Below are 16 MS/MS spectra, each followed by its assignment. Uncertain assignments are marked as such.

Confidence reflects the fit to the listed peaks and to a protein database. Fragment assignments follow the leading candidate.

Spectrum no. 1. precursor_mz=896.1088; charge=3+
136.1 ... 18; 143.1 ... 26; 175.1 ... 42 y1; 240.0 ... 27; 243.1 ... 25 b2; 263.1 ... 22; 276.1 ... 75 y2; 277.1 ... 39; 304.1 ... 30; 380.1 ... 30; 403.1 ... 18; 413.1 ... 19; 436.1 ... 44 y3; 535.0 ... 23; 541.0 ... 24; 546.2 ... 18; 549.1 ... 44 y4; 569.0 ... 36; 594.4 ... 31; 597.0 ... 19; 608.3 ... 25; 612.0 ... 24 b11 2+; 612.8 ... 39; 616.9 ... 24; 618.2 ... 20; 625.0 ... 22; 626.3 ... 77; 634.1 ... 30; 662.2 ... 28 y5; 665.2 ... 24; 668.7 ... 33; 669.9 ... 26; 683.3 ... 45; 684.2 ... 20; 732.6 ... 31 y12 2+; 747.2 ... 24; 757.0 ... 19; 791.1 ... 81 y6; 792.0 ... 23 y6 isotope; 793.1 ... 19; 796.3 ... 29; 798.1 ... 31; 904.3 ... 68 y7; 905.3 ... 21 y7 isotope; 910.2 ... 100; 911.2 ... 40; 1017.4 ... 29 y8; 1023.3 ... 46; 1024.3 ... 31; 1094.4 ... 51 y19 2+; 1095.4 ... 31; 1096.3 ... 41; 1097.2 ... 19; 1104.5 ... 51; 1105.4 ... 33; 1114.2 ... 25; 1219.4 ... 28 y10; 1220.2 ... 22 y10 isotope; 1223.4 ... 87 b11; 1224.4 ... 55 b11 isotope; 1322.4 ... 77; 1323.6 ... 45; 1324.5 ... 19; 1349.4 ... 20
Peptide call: Q(deam)LQKAMKGVGT(ph)DEAMLIEILC(cam)TR (possible, 50%) / QLQKAMKGVGT(ph)DEAMLIEILC(cam)TR via the M+1 peak (unlikely, 30%) / QLQ(deam)KAMKGVGT(ph)DEAMLIEILC(cam)TR (unlikely, 5%)
Either deamidation, or the instrument picked a heavier isotope.

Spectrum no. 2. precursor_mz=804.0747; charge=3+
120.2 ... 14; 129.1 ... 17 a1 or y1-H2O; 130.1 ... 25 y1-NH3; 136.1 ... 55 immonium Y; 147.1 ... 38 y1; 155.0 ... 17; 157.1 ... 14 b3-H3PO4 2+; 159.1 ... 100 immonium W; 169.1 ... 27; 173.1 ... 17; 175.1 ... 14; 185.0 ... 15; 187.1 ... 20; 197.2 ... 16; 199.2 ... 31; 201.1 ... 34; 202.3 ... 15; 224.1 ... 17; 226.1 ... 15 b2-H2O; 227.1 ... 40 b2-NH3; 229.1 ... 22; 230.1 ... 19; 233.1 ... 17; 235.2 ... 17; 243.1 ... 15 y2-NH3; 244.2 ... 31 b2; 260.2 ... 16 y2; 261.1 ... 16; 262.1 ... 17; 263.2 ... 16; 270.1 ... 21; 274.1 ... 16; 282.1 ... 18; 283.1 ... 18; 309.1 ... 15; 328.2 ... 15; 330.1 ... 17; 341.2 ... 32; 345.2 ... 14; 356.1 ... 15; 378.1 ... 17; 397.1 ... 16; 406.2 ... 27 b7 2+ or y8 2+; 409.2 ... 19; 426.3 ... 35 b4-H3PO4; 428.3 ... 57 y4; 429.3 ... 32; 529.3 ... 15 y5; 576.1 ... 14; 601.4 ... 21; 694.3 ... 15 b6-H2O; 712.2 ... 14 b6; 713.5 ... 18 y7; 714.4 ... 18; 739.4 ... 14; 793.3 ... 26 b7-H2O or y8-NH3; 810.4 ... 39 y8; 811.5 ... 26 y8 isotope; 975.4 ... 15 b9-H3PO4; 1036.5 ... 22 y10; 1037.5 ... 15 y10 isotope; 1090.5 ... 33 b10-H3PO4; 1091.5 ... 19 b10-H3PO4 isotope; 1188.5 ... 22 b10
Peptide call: RSS(ph)ISTVYVDWPEPALTPAIK (possible, 60%) / RS(ph)SISTVYVDWPEPALTPAIK (unlikely, 25%) / RSSIS(ph)TVYVDWPEPALTPAIK (unlikely, 10%)
Too few site-determining ions to place the modification firmly.

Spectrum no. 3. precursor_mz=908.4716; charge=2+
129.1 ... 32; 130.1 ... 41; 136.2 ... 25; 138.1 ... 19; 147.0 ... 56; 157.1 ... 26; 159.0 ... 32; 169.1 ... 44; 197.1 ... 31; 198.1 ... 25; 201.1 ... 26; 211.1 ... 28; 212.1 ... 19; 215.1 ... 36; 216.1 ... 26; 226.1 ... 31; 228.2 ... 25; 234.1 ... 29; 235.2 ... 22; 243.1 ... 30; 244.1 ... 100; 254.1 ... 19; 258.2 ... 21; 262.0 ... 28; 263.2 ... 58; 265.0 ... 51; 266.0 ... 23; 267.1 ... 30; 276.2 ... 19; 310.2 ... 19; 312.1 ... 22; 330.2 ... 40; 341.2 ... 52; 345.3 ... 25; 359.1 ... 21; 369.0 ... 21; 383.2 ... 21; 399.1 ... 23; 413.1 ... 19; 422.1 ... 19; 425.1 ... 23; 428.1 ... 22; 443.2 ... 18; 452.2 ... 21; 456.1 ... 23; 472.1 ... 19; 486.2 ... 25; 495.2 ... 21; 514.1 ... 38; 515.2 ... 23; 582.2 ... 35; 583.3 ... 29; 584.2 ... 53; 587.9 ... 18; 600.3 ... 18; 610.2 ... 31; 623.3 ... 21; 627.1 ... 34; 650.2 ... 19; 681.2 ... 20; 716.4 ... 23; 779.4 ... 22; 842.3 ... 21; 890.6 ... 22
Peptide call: no peptide assigned

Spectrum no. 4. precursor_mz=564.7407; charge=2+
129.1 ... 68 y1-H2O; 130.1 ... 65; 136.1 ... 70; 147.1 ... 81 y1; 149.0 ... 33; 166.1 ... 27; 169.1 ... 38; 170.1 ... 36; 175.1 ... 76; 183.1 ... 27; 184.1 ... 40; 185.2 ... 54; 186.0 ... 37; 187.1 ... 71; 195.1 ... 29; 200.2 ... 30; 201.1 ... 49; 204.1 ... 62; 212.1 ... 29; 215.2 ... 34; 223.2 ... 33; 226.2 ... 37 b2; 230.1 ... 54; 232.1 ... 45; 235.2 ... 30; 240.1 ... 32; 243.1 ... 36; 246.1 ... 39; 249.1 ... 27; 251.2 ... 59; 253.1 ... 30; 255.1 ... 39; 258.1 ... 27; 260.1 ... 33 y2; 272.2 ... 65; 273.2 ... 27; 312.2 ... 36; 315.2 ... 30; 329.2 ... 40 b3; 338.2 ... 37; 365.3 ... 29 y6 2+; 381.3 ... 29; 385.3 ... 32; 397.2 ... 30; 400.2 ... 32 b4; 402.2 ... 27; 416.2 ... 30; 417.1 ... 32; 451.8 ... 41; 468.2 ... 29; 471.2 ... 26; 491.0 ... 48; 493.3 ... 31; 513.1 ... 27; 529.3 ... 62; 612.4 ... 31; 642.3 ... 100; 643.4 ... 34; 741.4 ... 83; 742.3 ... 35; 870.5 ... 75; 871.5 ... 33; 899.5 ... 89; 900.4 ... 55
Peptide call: QPCAS(ph)QSSLK (unlikely, 30%) / QPCASQS(ph)SLK (unlikely, 30%) / QPCASQSS(ph)LK (unlikely, 25%) / KEEEDT(ph)LGK (unlikely, 5%)

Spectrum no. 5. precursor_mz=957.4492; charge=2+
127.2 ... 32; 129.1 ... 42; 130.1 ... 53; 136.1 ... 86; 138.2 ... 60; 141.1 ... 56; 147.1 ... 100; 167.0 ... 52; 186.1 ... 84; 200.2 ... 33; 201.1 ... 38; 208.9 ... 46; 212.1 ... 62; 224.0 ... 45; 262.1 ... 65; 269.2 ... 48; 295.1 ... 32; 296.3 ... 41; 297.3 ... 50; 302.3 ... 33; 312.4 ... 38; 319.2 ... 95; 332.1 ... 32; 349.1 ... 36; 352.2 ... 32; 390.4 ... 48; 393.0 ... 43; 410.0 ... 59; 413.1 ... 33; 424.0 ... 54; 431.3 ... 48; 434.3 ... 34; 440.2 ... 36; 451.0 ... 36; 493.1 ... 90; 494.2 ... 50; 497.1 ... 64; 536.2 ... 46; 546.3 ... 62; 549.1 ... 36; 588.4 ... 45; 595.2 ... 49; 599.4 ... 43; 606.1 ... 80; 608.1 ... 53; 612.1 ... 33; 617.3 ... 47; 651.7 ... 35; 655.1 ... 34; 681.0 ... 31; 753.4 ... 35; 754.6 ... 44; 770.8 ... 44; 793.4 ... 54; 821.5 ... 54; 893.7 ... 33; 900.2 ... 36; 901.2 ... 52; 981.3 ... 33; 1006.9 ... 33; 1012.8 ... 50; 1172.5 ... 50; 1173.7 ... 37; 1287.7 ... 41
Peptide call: unassigned

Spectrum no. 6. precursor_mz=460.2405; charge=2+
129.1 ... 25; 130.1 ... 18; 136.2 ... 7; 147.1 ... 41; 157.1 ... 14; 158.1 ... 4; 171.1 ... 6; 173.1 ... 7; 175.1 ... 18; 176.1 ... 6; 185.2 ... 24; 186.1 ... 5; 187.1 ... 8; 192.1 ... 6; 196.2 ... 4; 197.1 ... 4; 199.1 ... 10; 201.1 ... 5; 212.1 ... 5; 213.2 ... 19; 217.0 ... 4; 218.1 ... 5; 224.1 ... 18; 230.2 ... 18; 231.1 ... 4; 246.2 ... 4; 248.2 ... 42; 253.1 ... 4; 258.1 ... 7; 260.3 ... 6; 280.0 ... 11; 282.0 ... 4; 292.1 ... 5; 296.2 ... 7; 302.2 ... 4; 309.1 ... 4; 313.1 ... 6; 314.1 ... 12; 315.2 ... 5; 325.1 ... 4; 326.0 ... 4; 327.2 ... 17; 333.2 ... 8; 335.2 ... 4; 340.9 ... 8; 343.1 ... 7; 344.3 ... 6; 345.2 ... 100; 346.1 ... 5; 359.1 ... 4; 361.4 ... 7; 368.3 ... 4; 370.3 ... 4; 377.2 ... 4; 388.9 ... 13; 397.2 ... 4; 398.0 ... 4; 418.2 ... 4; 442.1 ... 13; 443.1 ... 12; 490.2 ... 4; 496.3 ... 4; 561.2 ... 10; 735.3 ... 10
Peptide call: unknown

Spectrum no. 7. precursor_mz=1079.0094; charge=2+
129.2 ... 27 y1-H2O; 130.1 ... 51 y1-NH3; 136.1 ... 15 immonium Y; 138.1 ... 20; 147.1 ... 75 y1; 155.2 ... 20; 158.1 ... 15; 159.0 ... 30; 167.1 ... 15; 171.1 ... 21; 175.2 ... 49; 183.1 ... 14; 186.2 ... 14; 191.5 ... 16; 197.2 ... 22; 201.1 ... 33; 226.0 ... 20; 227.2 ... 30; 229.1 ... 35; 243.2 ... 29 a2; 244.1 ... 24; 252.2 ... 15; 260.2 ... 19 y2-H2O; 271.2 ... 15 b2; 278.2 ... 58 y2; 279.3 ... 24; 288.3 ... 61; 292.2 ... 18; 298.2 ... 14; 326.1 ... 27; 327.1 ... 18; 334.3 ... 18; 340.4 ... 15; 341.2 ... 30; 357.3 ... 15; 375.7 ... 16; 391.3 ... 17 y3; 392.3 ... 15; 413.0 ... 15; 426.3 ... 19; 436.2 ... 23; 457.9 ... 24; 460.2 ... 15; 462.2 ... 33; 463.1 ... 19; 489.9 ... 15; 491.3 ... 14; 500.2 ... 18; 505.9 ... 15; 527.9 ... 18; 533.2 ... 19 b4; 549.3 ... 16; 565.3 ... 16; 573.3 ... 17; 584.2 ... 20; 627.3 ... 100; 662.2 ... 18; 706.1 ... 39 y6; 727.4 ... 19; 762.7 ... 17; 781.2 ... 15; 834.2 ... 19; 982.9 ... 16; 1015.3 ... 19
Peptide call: (ac)-EVFDDGKY(ph)VYLVTDLMK (likely, 70%) / (ac)-EVFDDGKYVYLVT(ph)DLMK (unlikely, 20%)
Too few site-determining ions to place the modification firmly.

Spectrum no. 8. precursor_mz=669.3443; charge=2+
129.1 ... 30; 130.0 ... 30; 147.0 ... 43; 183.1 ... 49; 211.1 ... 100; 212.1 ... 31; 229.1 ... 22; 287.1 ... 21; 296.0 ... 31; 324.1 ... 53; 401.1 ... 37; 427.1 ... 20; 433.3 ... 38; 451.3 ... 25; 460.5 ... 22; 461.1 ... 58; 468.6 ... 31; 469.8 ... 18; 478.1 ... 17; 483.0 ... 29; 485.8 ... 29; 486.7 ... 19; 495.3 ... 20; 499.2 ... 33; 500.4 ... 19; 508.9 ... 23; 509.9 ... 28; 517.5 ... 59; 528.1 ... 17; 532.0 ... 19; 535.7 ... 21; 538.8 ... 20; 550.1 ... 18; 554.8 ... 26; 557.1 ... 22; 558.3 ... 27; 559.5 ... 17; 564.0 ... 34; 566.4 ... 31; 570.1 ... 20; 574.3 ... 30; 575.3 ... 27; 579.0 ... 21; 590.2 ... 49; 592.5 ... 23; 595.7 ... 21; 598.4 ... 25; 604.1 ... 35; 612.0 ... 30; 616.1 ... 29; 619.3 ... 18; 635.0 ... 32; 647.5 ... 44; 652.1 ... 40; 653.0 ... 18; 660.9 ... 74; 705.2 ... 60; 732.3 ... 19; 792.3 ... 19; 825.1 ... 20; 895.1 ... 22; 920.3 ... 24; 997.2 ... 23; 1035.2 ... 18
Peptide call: unidentified

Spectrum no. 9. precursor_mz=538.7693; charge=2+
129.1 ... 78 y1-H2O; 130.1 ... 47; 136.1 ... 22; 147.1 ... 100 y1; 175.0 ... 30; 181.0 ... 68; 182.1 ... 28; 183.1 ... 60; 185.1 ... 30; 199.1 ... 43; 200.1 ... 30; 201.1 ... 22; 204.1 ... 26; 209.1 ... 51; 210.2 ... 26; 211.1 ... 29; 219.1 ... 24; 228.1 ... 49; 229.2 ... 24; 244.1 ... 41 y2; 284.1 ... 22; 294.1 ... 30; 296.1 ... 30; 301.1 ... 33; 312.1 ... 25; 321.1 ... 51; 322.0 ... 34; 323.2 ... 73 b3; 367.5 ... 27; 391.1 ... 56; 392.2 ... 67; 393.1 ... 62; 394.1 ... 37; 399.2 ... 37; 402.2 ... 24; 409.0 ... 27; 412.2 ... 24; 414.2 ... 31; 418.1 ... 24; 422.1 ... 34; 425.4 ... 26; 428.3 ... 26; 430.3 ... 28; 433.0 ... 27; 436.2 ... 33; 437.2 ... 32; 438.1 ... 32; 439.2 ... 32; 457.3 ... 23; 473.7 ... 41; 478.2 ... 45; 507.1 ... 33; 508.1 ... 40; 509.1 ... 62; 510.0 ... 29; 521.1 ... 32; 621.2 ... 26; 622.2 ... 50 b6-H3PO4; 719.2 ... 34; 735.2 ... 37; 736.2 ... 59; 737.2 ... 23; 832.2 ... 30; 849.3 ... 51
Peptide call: KPPEST(ph)LPK (possible, 60%) / KPPES(ph)TLPK (unlikely, 25%) / LNT(ph)SRLHR (unlikely, 10%)

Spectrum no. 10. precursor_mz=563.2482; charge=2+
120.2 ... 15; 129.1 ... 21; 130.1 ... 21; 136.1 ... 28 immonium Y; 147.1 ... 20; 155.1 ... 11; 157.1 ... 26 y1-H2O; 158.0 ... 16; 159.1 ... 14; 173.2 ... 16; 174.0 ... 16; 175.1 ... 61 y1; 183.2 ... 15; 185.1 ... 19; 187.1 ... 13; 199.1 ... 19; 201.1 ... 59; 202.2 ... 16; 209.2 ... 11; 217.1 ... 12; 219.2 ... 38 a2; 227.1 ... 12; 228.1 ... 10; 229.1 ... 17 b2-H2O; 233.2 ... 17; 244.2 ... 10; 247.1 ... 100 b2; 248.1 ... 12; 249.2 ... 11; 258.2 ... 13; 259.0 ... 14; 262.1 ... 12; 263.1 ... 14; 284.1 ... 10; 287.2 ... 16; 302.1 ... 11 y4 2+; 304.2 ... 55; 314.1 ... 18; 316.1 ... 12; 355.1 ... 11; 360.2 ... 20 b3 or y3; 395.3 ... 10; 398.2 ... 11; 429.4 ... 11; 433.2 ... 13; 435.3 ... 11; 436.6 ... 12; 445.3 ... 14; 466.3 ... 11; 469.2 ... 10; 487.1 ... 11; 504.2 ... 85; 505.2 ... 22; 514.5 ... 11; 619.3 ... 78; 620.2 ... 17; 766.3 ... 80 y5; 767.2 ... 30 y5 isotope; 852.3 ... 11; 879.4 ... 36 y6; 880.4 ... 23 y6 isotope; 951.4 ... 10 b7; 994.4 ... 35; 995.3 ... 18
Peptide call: DMLYY(ph)KGR (possible, 60%) / DMLY(ph)YKGR (unlikely, 35%)
Too few site-determining ions to place the modification firmly.

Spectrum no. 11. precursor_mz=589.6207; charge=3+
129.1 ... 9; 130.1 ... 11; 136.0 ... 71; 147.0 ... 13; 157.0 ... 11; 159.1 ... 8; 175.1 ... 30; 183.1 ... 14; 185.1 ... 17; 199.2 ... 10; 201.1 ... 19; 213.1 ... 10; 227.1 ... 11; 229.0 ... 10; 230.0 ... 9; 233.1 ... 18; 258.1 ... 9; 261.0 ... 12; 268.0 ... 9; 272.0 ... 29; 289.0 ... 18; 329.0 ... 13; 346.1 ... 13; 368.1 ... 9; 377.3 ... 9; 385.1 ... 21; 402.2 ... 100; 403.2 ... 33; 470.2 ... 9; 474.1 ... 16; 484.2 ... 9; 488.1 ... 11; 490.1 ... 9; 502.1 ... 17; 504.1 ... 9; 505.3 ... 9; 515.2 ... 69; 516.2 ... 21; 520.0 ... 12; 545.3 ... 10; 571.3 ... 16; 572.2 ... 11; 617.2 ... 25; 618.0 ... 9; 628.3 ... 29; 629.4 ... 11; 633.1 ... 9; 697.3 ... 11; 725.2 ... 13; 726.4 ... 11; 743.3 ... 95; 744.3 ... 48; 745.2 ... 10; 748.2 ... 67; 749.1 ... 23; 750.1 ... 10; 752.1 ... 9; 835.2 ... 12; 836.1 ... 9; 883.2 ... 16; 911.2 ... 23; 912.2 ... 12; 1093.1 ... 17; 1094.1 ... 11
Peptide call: no reliable match

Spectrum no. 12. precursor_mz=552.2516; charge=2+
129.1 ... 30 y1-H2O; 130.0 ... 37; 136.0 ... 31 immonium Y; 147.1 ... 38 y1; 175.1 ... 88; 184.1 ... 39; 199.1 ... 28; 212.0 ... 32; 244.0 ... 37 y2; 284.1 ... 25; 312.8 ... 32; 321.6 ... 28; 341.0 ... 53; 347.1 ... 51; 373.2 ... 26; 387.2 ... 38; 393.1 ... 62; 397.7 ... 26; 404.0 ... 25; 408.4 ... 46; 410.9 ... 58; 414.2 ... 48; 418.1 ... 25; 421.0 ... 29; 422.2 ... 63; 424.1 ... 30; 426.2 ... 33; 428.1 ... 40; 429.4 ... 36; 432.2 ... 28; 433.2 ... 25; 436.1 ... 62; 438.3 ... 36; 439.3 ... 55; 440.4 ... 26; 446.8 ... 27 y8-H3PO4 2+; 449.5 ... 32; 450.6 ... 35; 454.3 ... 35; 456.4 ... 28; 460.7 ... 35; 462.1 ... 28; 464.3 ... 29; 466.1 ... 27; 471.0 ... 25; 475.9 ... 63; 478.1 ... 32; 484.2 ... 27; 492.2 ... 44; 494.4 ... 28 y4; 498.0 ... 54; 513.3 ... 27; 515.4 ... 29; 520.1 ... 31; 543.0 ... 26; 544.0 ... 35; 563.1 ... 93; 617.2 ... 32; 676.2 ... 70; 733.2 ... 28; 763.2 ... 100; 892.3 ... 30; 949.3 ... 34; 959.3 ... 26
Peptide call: LESIS(ph)SYPK (possible, 60%) / LESISS(ph)YPK (unlikely, 30%) / LES(ph)ISSYPK (unlikely, 5%)
Too few site-determining ions to place the modification firmly.

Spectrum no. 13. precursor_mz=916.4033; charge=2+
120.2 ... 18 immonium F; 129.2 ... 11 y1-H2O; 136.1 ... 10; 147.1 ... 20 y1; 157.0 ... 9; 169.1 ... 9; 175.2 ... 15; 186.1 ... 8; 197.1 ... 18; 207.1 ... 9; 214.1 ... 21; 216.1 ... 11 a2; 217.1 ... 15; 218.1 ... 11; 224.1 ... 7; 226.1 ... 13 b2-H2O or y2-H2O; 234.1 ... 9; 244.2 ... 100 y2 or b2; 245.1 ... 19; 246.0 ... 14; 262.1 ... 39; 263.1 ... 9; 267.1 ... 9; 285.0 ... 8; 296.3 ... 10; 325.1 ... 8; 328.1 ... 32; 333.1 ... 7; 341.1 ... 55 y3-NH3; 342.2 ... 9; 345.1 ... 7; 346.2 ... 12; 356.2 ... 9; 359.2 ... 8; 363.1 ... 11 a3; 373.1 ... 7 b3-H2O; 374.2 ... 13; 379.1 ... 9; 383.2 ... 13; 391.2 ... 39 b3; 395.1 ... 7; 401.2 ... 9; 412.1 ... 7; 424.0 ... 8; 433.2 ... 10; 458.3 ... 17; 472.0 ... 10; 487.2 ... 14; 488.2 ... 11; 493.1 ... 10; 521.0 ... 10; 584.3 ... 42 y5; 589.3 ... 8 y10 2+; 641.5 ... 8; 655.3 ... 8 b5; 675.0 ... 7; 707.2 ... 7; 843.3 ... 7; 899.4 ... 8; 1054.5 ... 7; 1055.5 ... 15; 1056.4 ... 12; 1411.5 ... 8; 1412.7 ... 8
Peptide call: GWFPS(ph)SM(ox)TEEILNPK (possible, 60%) / GWFPSSM(ox)T(ph)EEILNPK (unlikely, 25%) / GWFPSS(ph)M(ox)TEEILNPK (unlikely, 10%)
Too few site-determining ions to place the modification firmly.

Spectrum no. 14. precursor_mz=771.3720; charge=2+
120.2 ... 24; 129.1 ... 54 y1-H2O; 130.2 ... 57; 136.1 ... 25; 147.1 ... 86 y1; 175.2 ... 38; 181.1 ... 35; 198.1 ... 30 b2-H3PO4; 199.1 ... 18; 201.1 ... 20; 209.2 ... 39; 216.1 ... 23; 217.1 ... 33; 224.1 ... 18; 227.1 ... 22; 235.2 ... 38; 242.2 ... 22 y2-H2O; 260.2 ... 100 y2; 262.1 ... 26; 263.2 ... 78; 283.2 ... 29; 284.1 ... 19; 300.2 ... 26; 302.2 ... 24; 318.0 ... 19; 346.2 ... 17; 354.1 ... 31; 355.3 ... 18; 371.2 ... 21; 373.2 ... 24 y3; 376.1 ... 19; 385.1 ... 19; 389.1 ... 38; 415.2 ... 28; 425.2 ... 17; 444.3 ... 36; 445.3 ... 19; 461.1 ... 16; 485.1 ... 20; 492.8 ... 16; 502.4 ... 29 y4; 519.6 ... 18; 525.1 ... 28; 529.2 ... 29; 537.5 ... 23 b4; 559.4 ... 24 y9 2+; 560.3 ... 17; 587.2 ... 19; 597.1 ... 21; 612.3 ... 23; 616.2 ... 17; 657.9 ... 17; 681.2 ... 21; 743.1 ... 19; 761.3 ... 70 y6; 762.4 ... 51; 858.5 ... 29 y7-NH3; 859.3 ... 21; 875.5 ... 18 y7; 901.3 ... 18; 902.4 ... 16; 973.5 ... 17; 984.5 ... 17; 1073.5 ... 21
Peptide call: S(ph)QKLENQMELIK via the M+1 peak (possible, 50%) / S(ph)Q(deam)KLENQMELIK (unlikely, 35%) / S(ph)QKLEN(deam)QMELIK (unlikely, 10%)
Either deamidation, or the instrument picked a heavier isotope.

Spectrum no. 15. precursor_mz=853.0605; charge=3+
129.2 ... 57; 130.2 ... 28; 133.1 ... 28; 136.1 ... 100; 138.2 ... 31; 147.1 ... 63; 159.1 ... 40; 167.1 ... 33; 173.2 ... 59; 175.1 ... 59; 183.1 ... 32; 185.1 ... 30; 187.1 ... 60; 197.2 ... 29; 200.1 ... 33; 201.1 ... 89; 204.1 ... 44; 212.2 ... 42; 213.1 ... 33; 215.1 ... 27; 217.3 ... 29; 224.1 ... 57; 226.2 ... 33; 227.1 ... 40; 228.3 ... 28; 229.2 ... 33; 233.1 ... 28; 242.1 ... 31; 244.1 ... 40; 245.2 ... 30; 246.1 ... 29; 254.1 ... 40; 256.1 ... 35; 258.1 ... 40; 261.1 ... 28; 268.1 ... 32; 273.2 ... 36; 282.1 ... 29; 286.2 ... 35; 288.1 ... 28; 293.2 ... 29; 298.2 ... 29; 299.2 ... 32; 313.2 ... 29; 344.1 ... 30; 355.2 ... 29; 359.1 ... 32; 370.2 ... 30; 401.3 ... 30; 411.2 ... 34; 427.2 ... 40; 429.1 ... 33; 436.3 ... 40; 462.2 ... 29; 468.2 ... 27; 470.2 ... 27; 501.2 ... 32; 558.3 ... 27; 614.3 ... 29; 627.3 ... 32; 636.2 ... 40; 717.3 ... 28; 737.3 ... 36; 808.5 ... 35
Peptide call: not identified

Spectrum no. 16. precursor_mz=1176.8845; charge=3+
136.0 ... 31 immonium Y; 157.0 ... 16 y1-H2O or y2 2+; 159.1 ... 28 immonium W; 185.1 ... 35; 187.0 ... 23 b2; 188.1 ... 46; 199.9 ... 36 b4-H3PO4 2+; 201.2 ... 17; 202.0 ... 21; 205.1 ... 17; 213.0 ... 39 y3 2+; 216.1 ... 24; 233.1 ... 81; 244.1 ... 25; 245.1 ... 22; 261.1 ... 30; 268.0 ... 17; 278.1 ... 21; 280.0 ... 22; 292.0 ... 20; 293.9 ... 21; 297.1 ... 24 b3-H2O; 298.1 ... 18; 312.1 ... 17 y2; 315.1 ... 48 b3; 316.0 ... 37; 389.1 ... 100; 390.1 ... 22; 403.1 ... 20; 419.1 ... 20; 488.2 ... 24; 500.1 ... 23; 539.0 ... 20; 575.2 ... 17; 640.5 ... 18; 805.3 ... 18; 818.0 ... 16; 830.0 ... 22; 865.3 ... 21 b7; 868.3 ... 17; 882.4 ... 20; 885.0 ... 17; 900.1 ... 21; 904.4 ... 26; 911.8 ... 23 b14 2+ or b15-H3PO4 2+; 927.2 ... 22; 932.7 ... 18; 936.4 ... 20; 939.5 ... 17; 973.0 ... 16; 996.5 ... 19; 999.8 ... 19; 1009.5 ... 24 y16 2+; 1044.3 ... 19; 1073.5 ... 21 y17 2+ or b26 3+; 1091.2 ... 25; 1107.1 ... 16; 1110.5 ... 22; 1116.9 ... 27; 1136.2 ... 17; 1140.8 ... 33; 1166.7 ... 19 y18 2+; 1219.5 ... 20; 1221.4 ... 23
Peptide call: ADKT(ph)S(ph)MAMSNWEFYPIQIVRYGLIELHR (possible, 50%) / ADKT(ph)SMAMS(ph)NWEFYPIQIVRYGLIELHR (unlikely, 25%) / ADKTS(ph)MAMS(ph)NWEFYPIQIVRYGLIELHR (unlikely, 20%)
Too few site-determining ions to place the modification firmly.

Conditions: The biological material was derived from Mus musculus. These spectra were measured on Orbitrap Fusion Lumos. Fragment masses are of low resolution, good to about 0.5 m/z.